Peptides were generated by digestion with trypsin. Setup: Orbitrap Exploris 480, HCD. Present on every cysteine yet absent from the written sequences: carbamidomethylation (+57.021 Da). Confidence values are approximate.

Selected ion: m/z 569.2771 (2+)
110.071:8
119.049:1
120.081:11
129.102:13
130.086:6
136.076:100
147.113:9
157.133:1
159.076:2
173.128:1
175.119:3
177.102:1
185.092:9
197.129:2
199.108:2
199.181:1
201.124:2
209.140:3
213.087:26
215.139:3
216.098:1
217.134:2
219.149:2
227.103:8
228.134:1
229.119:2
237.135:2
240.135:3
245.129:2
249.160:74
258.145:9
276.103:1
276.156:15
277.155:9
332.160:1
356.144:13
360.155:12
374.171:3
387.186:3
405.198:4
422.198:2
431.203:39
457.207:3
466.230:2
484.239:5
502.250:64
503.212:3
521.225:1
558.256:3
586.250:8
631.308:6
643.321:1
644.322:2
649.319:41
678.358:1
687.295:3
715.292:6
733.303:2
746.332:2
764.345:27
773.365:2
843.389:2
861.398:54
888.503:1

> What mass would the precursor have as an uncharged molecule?
Applying (m/z − 1.00728) × 2 yields 1136.540 Da.

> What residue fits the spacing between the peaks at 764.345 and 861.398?
Taking the difference yields 97.053, in agreement with proline (P), residue mass 97.053.

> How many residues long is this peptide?
9 residues.

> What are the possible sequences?
#1 YLPDFPEEK (prob. 99%)

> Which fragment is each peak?
120.081 is Imm-F, 129.102 is y1-H2O, 130.086 is y1-NH3, 136.076 is Imm-Y, 147.113 is y1, 185.092 is internal PD-CO, 199.108 is internal PE-CO, 213.087 is internal PD, 217.134 is internal FP-CO, 227.103 is internal PE, 245.129 is internal FP, 249.160 is a2, 258.145 is y2-H2O, 276.156 is y2, 277.155 is b2, 356.144 is internal PEE, 360.155 is internal PDF, 374.171 is internal FPE, 387.186 is y3-H2O, 405.198 is y3, 422.198 is y7-H2O++, 431.203 is y7++, 457.207 is internal PDFP, 484.239 is y4-H2O, 502.250 is y4, 503.212 is internal FPEE, 586.250 is internal PDFPE, 631.308 is y5-H2O, 649.319 is y5, 715.292 is internal PDFPEE, 746.332 is y6-H2O, 764.345 is y6, 843.389 is y7-H2O, 861.398 is y7

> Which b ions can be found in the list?
b2.

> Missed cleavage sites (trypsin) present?
No site was missed.

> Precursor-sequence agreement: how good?
The calculated m/z comes out at 569.2768, for an error of +0.6 ppm.